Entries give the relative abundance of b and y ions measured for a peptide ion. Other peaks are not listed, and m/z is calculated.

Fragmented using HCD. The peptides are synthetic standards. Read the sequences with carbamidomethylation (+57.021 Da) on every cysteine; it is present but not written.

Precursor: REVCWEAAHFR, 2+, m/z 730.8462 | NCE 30
175.119, 10000 = y1;
286.151, 1027 = b2;
322.187, 1109 = y2;
545.250, 2389 = b4;
570.256, 3127 = b9^2+;
601.320, 4844 = y5;
643.790, 1108 = b10^2+;
652.796, 2202 = y10^2+;
860.372, 4595 = b6;
1002.446, 5444 = b8;
1139.505, 1436 = b9;
1175.542, 2341 = y9;
1286.573, 1442 = b10;
1304.584, 2269 = y10

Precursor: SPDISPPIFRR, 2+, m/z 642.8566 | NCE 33
175.119, 10000 = y1;
185.092, 2280 = b2;
300.119, 8232 = b3;
331.220, 1382 = y2;
344.716, 895 = y5^2+;
393.243, 2812 = y6^2+;
413.203, 1337 = b4;
436.759, 1418 = y7^2+;
493.301, 2495 = y8^2+;
550.814, 799 = y9^2+;
599.341, 864 = y10^2+

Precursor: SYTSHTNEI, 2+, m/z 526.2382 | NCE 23
132.102, 3640 = y1;
251.103, 4294 = b2;
261.145, 676 = y2;
352.150, 762 = b3;
460.691, 2998 = b8^2+;
482.722, 446 = y8^2+;
677.289, 477 = b6;
700.326, 1263 = y6;
791.332, 1586 = b7;
801.374, 10000 = y7;
920.374, 6826 = b8;
964.437, 346 = y8

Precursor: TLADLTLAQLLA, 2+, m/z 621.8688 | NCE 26
203.139, 5444 = y2;
215.139, 4070 = b2;
286.176, 614 = b3;
316.223, 814 = y3;
401.203, 1426 = b4;
444.282, 795 = y4;
514.287, 1553 = b5;
615.335, 1409 = b6;
728.419, 3013 = b7;
799.456, 2703 = b8;
927.515, 10000 = b9;
1040.599, 5371 = b10

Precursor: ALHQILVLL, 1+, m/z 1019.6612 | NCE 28
322.187, 1818 = b3;
450.246, 6040 = b4;
563.330, 8320 = b5;
676.414, 8638 = b6;
775.482, 10000 = b7;
835.540, 810 = y7;
888.567, 4512 = b8

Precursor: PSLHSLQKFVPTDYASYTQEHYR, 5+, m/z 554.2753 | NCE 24
175.119, 279 = y1;
185.092, 123 = b2;
261.637, 179 = b5^2+;
318.179, 305 = b6^2+;
338.182, 601 = y2;
361.833, 288 = y8^3+;
379.885, 370 = b10^3+;
385.512, 341 = y9^3+;
412.236, 925 = b11^3+;
417.199, 1344 = y6^2+;
435.235, 320 = b4;
439.867, 907 = y10^3+;
445.919, 613 = b12^3+;
446.256, 667 = b8^2+;
475.241, 692 = y3;
484.261, 2471 = b13^3+;
498.730, 1809 = y7^2+;
519.790, 462 = b9^2+;
522.267, 246 = b5;
538.616, 775 = b14^3+;
542.246, 10000 = y8^2+;
544.243, 1375 = y13^3+;
562.295, 466 = b15^3+;
569.324, 1609 = b10^2+;
577.765, 6646 = y9^2+;
604.284, 638 = y4;
635.351, 348 = b6;
659.297, 1869 = y10^2+;
725.888, 5288 = b13^2+;
732.342, 704 = y5;
763.410, 345 = b7;
767.334, 493 = y12^2+;
807.420, 1095 = b14^2+;
815.860, 655 = y13^2+;
833.390, 873 = y6;
1083.485, 233 = y8;
1137.641, 435 = b10

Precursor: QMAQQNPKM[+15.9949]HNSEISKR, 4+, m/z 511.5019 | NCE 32
175.119, 5811 = y1;
331.143, 2998 = b3;
390.246, 5166 = y3;
417.227, 3738 = y7^2+;
503.330, 10000 = y4;
528.935, 3081 = y13^3+;
571.621, 2491 = y14^3+;
595.300, 8804 = y15^3+;
623.322, 2878 = y10^2+;
632.373, 4473 = y5;
671.848, 5063 = y11^2+;
719.405, 8662 = y6;
728.870, 6641 = y12^2+;
792.899, 2612 = y13^2+;
833.448, 5142 = y7